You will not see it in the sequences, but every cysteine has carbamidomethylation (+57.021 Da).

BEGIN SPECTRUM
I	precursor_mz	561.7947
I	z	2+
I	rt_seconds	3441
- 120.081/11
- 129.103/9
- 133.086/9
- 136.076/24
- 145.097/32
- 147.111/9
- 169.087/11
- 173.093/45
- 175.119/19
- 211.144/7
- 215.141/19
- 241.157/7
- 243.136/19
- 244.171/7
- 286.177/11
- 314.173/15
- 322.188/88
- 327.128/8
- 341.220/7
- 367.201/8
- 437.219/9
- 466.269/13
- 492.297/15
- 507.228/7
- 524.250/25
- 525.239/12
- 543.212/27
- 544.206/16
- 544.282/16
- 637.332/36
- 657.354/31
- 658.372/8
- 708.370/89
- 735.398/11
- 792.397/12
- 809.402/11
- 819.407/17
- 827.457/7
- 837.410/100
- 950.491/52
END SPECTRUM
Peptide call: TAIEALSDFR
Chance of being right: 0.99
Molecular formula: C49H79N13O17
Calculated mass: 1121.5717 Da
Bond coverage: 8 of 9
Precursor neutral mass: 1121.575 Da
Order not shown by the fragments: T1-A2
Peaks accounted for:
imm. F 120.081
a2 145.097
b2 173.093
y1 175.119
int IE-CO 215.141
int IE 243.136
b3 286.177
int AIE 314.173
y2 322.188
y3 437.219
y4 524.250
y5 637.332
y6 708.370
y7-H2O 819.407
y7 837.410
y8 950.491

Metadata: Proteolysis was carried out with trypsin. Mass spectrometer used: LTQ Orbitrap.